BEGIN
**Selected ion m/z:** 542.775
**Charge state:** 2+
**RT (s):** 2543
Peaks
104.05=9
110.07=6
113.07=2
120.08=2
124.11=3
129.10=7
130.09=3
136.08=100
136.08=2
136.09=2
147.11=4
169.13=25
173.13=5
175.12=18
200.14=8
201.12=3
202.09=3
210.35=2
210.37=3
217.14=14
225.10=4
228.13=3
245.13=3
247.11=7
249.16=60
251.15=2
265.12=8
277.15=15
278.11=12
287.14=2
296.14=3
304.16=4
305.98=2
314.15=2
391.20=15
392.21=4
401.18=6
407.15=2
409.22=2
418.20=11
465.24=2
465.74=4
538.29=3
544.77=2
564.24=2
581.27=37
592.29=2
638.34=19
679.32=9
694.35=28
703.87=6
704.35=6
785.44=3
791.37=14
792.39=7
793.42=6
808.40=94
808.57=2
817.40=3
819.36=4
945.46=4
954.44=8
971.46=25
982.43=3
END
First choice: LYNLYNER
Assignment confidence: 99%
Modifications: none
Formula: C49H73N13O15
Calculated monoisotopic mass: 1083.5349 Da
Share of listed intensity explained: 68%
Bond coverage: 7 of 7
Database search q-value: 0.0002
Source protein: Shikimate kinase (aroK, Q187E9)
Protein positions: 130-137
Taxon: Clostridioides difficile
Neutral mass: 1083.535 Da
Stretches of unproven order: none
Assigned peaks: [(175.12, "y1"), (304.16, "y2"), (418.20, "y3"), (581.27, "y4"), (694.35, "y5"), (808.40, "y6"), (971.46, "y7"), (277.15, "b2"), (391.20, "b3"), (287.14, "y2-17"), (401.18, "y3-17"), (564.24, "y4-17"), (791.37, "y6-17"), (954.44, "y7-17"), (249.16, "a2"), (200.14, "NL-28 internal"), (228.13, "NL internal"), (278.11, "YN internal"), (136.08, "imm Y")]

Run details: The sample material stems from Clostridioides difficile 630. Experimental condition: strain: 630; material: spores; extract: total spore proteins, urea 8 M. Proteins were cut into peptides with trypsin. Acquired on Q Exactive HF with HCD.